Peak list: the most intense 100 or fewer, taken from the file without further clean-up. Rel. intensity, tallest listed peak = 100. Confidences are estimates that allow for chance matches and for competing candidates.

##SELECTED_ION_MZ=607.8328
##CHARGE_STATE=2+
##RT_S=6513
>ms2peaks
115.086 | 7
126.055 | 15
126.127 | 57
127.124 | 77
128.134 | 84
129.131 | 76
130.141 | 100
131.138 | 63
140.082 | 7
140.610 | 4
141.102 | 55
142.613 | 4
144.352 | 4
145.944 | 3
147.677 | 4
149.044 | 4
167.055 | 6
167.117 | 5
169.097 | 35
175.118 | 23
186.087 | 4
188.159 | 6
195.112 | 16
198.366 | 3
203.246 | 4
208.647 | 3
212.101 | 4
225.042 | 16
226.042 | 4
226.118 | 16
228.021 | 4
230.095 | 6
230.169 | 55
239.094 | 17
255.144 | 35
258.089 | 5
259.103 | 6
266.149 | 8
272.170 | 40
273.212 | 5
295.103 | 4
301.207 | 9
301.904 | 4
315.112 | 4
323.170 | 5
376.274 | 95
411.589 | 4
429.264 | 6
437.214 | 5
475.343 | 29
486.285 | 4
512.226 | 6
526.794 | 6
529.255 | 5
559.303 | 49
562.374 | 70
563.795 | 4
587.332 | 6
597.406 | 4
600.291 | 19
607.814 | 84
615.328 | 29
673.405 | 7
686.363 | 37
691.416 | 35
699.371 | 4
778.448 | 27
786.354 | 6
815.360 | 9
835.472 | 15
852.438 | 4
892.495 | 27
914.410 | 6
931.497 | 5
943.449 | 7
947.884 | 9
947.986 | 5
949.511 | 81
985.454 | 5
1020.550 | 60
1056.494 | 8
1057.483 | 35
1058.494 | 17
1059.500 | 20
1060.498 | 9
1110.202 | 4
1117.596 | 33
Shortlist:
1. PPAGGGSESVK[+229.1629]: confident, 99%
Mods: a TMT 6/10/11-plex tag on K11; Theoretical neutral mass: 1213.6506 Da; Precursor mass error: +0.4 ppm; Bonds covered: 10 of 10; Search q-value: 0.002; Observed mass: 1213.651 Da
Matched peaks:
- 126.127: reporter ion
- 127.124: reporter ion
- 128.134: reporter ion
- 129.131: reporter ion
- 130.141: reporter ion
- 131.138: reporter ion
- 141.102: PA-CO internal
- 167.117: a2
- 169.097: PA internal
- 186.087: AGG internal
- 195.112: b2
- 226.118: PAG internal
- 230.169: cleaved tag
- 259.103: GGGS internal
- 266.149: b3
- 323.170: b4
- 376.274: y1
- 437.214: b6
- 475.343: y2
- 559.303: y10^2
- 562.374: y3
- 673.405: y4-H2O
- 691.416: y4
- 778.448: y5
- 835.472: y6
- 892.495: y7
- 931.497: y8-H2O
- 949.511: y8
- 1020.550: y9
- 1117.596: y10

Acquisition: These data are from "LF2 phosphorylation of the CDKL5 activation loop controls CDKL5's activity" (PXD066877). Sample from Chlamydomonas reinhardtii. Recorded for this sample: method: TMT 6-plex, Q Exactive Plus. Enzymatic digestion was performed using trypsin. Spectra were acquired by HCD fragmentation.